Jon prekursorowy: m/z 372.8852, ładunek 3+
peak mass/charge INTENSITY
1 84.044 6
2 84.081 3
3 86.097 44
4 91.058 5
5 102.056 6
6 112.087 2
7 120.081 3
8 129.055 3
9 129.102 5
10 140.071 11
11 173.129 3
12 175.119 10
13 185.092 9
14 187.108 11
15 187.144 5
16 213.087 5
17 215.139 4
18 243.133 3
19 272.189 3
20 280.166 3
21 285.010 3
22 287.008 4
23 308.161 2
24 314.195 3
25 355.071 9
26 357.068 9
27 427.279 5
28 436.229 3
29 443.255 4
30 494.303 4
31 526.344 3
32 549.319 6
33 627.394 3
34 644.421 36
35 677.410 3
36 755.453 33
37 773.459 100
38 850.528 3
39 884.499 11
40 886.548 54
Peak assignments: 773.459 y6 | 886.548 y7 | 86.097 imm. L/I | 644.421 y5 | 755.453 y6-H2O | 175.119 y1 | 84.044 imm. E-H2O | 102.056 a1 | 187.144 internal TI-CO | 427.279 y3-NH3 | 213.087 b2-H2O | 494.303 y8^2 | 215.139 internal TI | 314.195 y2-NH3 | 243.133 internal IE | 526.344 y4-NH3 | 627.394 y5-NH3 | 272.189 y4^2 | 112.087 imm. R-NH3
Interpretation: ETIETVLRR
Assignment confidence: 0.99
Modifications: none | Theoretical neutral mass: 1115.6299 Da | Precursor mass error: +3.5 ppm | Explained intensity: 74% | Bonds covered: 6 of 8 | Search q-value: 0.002 | From protein: Autophagy-related protein 2 homolog B (ATG2B, Q96BY7) | Position in protein: 155-163 | Order taken from the database: V6-R8

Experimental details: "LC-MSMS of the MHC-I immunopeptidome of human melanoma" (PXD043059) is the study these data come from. The specimen is from Homo sapiens. Sample details: extract: MHC class I immunoprecipitated peptides. The peptides were analyzed without enzymatic digestion. Spectra were acquired on orbitrap.